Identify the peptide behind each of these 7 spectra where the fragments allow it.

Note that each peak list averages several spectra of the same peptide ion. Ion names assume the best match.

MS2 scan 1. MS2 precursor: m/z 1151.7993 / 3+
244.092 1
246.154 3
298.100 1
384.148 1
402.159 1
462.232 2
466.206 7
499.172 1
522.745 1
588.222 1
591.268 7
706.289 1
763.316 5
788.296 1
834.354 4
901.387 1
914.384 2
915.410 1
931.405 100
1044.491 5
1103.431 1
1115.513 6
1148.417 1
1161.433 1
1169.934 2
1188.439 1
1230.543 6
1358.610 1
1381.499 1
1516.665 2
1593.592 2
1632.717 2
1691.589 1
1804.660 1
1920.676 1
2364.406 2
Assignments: y2 +AR = 246.154; y4 +SE = 462.232; y5 +E = 591.268; y6 +D = 706.289; y7 +G = 763.316; y8 +A = 834.354; y9 +P = 931.405; y9(2+) = 466.206; y10 +I = 1044.491; y10(2+) = 522.745; y11 +A = 1115.513; y12 +D = 1230.543; y13 +Q = 1358.610; y15 +GT = 1516.665; b8 = 788.296; b22(2+) = 1169.934; y9-NH3 = 914.384; b14-H3PO4 = 1381.499; b16-H2O = 1691.589; b17-H2O = 1804.660; b18-NH3 = 1920.676; b22-NH3(2+) = 1161.433; int. QD = 244.092; int. EGNT = 402.159
First choice: EAEGEGNTGSDHQS[Phospho]TELDGTQDAIPAGDESEAR
Estimated confidence: possible
Not ruled out: EAEGEGNTGS[Phospho]DHQSTELDGTQDAIPAGDESEAR (possible); EAEGEGNTGSDHQST[Phospho]ELDGTQDAIPAGDESEAR (unlikely)
Too few site-determining ions to place the modification firmly.

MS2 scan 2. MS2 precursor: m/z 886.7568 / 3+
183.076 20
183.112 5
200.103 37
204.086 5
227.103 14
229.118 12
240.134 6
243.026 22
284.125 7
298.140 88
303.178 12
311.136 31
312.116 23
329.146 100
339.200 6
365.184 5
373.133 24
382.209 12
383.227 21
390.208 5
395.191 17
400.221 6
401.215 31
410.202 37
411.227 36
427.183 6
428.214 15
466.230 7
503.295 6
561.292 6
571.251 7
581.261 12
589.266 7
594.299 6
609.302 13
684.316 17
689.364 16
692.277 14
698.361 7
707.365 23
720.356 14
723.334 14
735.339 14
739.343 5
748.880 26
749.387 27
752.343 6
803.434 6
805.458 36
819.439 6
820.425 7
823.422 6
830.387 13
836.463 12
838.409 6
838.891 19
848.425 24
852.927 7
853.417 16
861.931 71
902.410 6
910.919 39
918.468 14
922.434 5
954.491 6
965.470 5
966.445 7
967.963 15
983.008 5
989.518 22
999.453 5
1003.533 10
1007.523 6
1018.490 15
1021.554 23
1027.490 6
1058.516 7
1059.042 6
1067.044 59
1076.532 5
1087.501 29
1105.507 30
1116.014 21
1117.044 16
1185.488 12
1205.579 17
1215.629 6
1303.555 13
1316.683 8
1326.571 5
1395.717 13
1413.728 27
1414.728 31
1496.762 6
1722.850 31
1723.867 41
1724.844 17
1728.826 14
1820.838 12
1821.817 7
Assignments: y2 +QR = 303.178; y3 +S = 390.208; y4 +L = 503.295; y7 +FSV = 836.463; y9 +GQ = 1021.554; y11 +GH = 1215.629; y12 +T = 1316.683; y13 +P = 1413.728; y13(2+) = 707.365; y16 +PET[Phospho] = 1820.838; y16(2+) = 910.919; y20(2+) = 1116.014; b2 +QA = 200.103; b3 +E = 329.146; b4 +V = 428.214; y7-NH3 = 819.439; y9-H2O = 1003.533; y13-H2O = 1395.717; y13-H2O(2+) = 698.361; y14-H3PO4 = 1496.762; y14-H3PO4(2+) = 748.880; y16-H3PO4 = 1722.850; y16-H3PO4(2+) = 861.931; y16-NH3(2+) = 902.410; y18-H3PO4(2+) = 983.008; y20-H3PO4(2+) = 1067.044; b2-NH3 = 183.076; b3-H2O = 311.136; b3-NH3 = 312.116; b4-H2O = 410.202; b8-H2O = 820.425; b9-NH3 = 918.468; b17-H3PO4 = 1724.844; a4 = 400.221; int. PE = 227.103; int. EV = 229.118; int. PAE = 298.140; int. PAEI = 411.227; y14-H3PO4(2+) 13C = 749.387; y13 13C = 1414.728; y16-H3PO4 13C = 1723.867; y16 13C = 1821.817
First choice: QAEVPAEIPET[Phospho]PTGHGQFSVLSQR
Estimated confidence: probable
Molecular formula: C112H177N32O41P
Calculated monoisotopic mass: 2657.2487 Da
Matched intensity: 59%
Protein's organism: Mus musculus

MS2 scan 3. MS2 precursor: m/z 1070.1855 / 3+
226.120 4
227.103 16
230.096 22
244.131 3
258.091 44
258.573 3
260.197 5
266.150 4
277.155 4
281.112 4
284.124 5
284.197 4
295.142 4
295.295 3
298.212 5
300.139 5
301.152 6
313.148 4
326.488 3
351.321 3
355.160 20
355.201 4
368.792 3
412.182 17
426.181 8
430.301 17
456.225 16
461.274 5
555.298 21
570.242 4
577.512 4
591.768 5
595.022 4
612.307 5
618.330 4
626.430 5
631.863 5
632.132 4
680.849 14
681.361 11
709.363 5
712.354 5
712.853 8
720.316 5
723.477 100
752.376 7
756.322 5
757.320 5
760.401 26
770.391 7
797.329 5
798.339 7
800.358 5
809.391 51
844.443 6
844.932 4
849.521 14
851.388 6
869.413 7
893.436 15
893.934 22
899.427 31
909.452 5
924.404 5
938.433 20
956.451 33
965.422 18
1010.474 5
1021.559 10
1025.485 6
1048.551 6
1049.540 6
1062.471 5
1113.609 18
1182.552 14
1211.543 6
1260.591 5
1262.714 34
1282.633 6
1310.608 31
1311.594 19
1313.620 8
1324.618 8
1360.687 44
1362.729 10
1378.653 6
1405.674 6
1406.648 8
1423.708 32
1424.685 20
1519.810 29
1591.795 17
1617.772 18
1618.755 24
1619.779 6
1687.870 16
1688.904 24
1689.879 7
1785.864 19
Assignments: y2 +IK = 260.197; y4 +GL = 430.301; y6 +PV = 626.430; y7 +P = 723.477; y10 +TGS[Phospho] = 1048.551; y13 +PSQ = 1360.687; y13(2+) = 680.849; y15 +PC[Carbamidomethyl] = 1617.772; y15(2+) = 809.391; y17 +PA = 1785.864; y17(2+) = 893.436; y28(2+) = 1405.674; b5 = 456.225; b6 +V = 555.298; b7 +G = 612.307; b9 +GT = 770.391; b10 +E = 899.427; b11 +G = 956.451; b13 +PE = 1182.552; b14 +Q = 1310.608; b15 +L = 1423.708; b17 +PA = 1591.795; y9-H3PO4 = 849.521; y13-H3PO4 = 1262.714; y13-H3PO4(2+) = 631.863; y15-H3PO4 = 1519.810; y15-H3PO4(2+) = 760.401; y17-H3PO4 = 1687.870; y17-H3PO4(2+) = 844.443; b9-H2O = 752.376; b11-H2O = 938.433; b15-NH3 = 1406.648; int. PE = 227.103; int. PC[Carbamidomethyl]-CO = 230.096; int. PC[Carbamidomethyl] = 258.091; int. PAP = 266.150; int. EGP = 284.124; int. GLI = 284.197; int. PSQ-H2O = 295.142; int. PMA = 300.139; int. PSQ = 313.148; int. PEQ = 355.160; int. GPEQ = 412.182; int. PAPC[Carbamidomethyl] = 426.181; int. PC[Carbamidomethyl]PSQ = 570.242; y13(2+) 13C = 681.361; y17-H3PO4(2+) 13C = 844.932; y17(2+) 13C = 893.934; y10 13C = 1049.540; b14 13C = 1311.594; y15 13C = 1618.755; y15 13C2 = 1619.779
First choice: VPMAGVGGTEGPEQLPAPC[Carbamidomethyl]PSQTGS[Phospho]PPVGLIK
Estimated confidence: probable
Molecular formula: C136H223N36O47PS2
Calculated monoisotopic mass: 3207.5345 Da
Matched intensity: 75%
Protein's organism: Mus musculus

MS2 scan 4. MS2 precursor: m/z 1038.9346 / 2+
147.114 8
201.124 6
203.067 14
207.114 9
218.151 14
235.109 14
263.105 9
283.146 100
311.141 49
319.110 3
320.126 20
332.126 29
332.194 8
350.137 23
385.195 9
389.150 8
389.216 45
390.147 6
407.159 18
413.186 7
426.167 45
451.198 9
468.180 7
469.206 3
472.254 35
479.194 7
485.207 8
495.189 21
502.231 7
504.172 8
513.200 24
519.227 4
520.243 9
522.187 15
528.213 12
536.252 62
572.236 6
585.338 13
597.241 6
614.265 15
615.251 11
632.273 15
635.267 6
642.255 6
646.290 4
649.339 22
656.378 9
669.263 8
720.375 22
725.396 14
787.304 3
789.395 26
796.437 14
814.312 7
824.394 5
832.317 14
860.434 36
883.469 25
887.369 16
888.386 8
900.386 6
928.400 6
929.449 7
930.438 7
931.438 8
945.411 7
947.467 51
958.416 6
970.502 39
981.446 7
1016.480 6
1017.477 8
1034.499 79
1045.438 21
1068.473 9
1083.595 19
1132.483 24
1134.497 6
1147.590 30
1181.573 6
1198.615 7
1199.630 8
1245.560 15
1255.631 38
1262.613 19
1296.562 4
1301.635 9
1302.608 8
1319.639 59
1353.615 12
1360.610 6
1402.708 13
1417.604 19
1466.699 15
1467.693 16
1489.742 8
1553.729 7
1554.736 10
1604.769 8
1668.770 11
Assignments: y1 +K = 147.114; y2 +A = 218.151; y3 +N = 332.194; y4 +G = 389.216; y5 +M[Oxidation] = 536.252; y6 +I = 649.339; y7 +A = 720.375; y8 +S[Phospho] = 887.369; y9 +A = 958.416; y10 +S = 1045.438; y11 +S = 1132.483; y12 +L = 1245.560; y14 +GD = 1417.604; b2 +YF = 311.141; b3 +D = 426.167; b4 +S = 513.200; b7 +FGD = 832.317; b8 +L = 945.411; y2-NH3 = 201.124; y5-CH4SO = 472.254; y5-NH3 = 519.227; y6-CH4SO = 585.338; y7-CH4SO = 656.378; y8-H3PO4 = 789.395; y9-H3PO4 = 860.434; y10-H3PO4 = 947.467; y10-CH4SO = 981.446; y11-H3PO4 = 1034.499; y11-CH4SO = 1068.473; y12-H3PO4 = 1147.590; y12-CH4SO = 1181.573; y13-H3PO4 = 1262.613; y14-H3PO4 = 1319.639; y14-CH4SO = 1353.615; y15-H3PO4 = 1466.699; y16-H3PO4 = 1553.729; y17-H3PO4 = 1668.770; b4-H2O = 495.189; b5-H2O = 642.255; b7-H2O = 814.312; a2 = 283.146; a4 = 485.207; int. DS = 203.067; int. SF-CO = 207.114; int. SF = 235.109; int. FD = 263.105; int. M[Oxidation]GN = 319.110; int. FGD = 320.126; int. FDS-H2O = 332.126; int. FDS = 350.137; int. M[Oxidation]GNA = 390.147; int. DSFG = 407.159; y8 13C = 888.386; y15-H3PO4 13C = 1467.693; y16-H3PO4 13C = 1554.736
First choice: YFDSFGDLSSAS[Phospho]AIM[Oxidation]GNAK
Estimated confidence: confident
Molecular formula: C87H130N21O34PS
Calculated monoisotopic mass: 2075.8547 Da
Matched intensity: 72%
Protein's organism: Mus musculus

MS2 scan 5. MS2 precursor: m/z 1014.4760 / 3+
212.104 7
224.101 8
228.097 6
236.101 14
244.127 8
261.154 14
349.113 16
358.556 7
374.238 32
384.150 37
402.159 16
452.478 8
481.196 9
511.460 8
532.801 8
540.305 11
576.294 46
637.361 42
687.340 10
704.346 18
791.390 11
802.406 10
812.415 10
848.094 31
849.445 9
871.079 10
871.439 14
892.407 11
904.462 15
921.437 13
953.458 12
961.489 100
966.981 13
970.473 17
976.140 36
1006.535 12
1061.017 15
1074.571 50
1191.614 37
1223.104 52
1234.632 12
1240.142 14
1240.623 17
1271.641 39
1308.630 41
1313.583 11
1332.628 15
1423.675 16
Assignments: y2 +NK = 261.154; y3 +L = 374.238; y5 +SD = 576.294; y6 +Q = 704.346; y8 +SL = 904.462; y9 +G = 961.489; y10 +L = 1074.571; y12 +SM[Oxidation] = 1308.630; y13 +D = 1423.675; y18(2+) = 953.458; y20(2+) +SK = 1061.017; y24(2+) = 1223.104; y25(2+) +P = 1271.641; y2-NH3 = 244.127; b3-H2O = 228.097; b5-H3PO4 = 402.159; int. PGG = 212.104; int. PGGLSK = 540.305
First choice: TGSSS[Phospho]PPGGLSKPGSQLDSM[Oxidation]LGSLQSDLNK
Estimated confidence: possible
Not ruled out: TGS[Phospho]SSPPGGLSKPGSQLDSM[Oxidation]LGSLQSDLNK (unlikely); TGSS[Phospho]SPPGGLSKPGSQLDSM[Oxidation]LGSLQSDLNK (unlikely); T[Phospho]GSSSPPGGLSKPGSQLDSM[Oxidation]LGSLQSDLNK (unlikely)
Too few site-determining ions to place the modification firmly.
Protein's organism: Mus musculus

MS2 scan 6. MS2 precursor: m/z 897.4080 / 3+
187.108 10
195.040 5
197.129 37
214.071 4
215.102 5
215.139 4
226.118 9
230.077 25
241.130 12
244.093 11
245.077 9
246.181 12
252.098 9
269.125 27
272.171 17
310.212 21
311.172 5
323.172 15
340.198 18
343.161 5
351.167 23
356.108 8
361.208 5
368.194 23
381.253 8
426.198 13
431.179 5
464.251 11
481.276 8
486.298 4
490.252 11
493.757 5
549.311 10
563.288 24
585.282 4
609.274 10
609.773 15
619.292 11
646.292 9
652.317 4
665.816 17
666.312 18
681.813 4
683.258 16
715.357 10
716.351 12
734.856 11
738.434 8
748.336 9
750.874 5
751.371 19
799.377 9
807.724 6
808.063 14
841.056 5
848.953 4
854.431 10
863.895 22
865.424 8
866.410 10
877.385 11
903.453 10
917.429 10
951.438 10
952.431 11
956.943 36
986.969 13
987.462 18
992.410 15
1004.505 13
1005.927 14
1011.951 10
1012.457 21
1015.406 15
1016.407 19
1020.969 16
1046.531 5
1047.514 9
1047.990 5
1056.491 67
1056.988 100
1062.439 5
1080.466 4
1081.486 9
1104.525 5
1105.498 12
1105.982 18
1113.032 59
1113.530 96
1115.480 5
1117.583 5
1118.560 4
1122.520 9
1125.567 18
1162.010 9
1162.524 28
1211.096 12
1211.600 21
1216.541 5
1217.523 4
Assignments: y16(2+) = 1005.927; y19(2+) +IAQ = 1162.010; b3 +GNP = 269.125; b4 +V = 368.194; b5 +I = 481.276; y10-H3PO4 = 1125.567; y10-H3PO4(2+) = 563.288; y13-H3PO4(2+) = 734.856; y14-H3PO4(2+) = 799.377; y15-H3PO4(2+) = 863.895; y16-H3PO4(2+) = 956.943; y17-H3PO4(2+) = 1020.969; y18-H3PO4(2+) = 1056.491; y19-H3PO4(2+) = 1113.032; y21-H3PO4(2+) = 1211.096; b3-NH3 = 252.098; b4-NH3 = 351.167; b5-NH3 = 464.251; a3 = 241.130; a4 = 340.198; int. PVI = 310.212; int. NPV = 311.172; int. PVIA = 381.253; y18-H3PO4(2+) 13C = 1056.988; y19-H3PO4(2+) 13C = 1113.530; y21-H3PO4(2+) 13C = 1211.600
First choice: GNPVIAQWEEVEDAS[Phospho]EEAPLRDR
Estimated confidence: probable
Molecular formula: C111H173N32O44P
Calculated monoisotopic mass: 2689.2021 Da
Matched intensity: 47%

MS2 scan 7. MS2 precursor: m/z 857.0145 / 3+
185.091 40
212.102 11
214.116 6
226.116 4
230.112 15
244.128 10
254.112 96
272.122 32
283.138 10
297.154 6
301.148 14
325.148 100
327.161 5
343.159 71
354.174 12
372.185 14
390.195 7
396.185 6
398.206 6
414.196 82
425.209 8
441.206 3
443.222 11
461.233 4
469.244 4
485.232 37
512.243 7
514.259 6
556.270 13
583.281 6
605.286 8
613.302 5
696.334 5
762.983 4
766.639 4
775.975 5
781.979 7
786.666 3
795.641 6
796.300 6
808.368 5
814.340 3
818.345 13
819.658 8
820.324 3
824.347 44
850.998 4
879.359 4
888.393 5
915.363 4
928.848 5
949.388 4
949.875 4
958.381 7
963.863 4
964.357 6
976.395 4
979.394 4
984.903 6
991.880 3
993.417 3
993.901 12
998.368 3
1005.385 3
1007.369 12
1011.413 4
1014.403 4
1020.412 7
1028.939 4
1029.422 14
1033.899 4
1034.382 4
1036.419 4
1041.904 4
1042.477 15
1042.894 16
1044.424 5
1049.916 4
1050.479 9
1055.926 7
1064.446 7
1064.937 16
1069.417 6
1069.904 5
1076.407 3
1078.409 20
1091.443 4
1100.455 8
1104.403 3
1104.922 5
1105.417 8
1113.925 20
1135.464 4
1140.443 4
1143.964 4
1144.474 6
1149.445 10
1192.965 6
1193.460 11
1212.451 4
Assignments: y18(2+) = 1007.369; y19(2+) +A = 1042.894; y20(2+) +A = 1078.409; y21(2+) +A = 1113.925; y22(2+) +A = 1149.445; y22(3+) = 766.639; b3 +EAA = 272.122; b4 +A = 343.159; b5 +A = 414.196; b6 +A = 485.232; b7 +A = 556.270; y9-H3PO4(2+) = 398.206; y10-NH3 = 1005.385; y18-H3PO4(2+) = 958.381; y18-H2O(2+) = 998.368; y19-H3PO4(2+) = 993.901; y19-H2O(2+) = 1033.899; y19-NH3(2+) = 1034.382; y20-H3PO4(2+) = 1029.422; y20-H2O(2+) = 1069.417; y20-NH3(2+) = 1069.904; y21-H3PO4(2+) = 1064.937; y21-H2O(2+) = 1104.922; y21-NH3(2+) = 1105.417; y22-H3PO4(2+) = 1100.455; y22-H2O(2+) = 1140.443; b3-H2O = 254.112; b4-H2O = 325.148; b5-H2O = 396.185; a3 = 244.128; parent-H3PO4(3+) = 824.347; parent-H2O(3+) = 850.998; int. SAA-H2O = 212.102; int. AAA = 214.116; int. SAA = 230.112; int. SAAA = 301.148
First choice: EAAAAAAMPAFS[Phospho]AC[Carbamidomethyl]FERS[Phospho]GSAAAPP
Estimated confidence: unlikely
Not ruled out: EAAAAAAMPAFS[Phospho]AC[Carbamidomethyl]FERSGS[Phospho]AAAPP (unlikely); EAAAAAAMPAFSAC[Carbamidomethyl]FERS[Phospho]GS[Phospho]AAAPP (unlikely)
Too few site-determining ions to place the modification firmly.
Protein's organism: Mus musculus

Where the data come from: The sample was obtained from Mus musculus. Fragmentation | HCD.